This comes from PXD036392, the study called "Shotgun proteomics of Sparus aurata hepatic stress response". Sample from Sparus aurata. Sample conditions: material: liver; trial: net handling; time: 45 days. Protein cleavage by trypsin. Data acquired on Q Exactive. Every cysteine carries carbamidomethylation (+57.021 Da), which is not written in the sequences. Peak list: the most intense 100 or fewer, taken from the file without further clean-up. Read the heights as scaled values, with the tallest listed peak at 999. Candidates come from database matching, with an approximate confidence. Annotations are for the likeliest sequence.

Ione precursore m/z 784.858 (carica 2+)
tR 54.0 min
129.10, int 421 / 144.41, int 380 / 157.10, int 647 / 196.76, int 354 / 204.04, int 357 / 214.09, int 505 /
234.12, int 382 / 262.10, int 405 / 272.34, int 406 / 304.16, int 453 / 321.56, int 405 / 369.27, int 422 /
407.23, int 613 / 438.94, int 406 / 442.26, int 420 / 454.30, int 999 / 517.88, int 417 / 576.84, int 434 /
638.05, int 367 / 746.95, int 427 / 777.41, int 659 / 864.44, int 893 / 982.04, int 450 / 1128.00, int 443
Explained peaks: 407.23 [y3] | 777.41 [y7] | 864.44 [y8] | 129.10 [y1-H2O] | 157.10 [a2]
Proposed peptide: SPSCCLSPVSSPYK
Match probability: 60%
Competing matches: none of these (confidence 40%)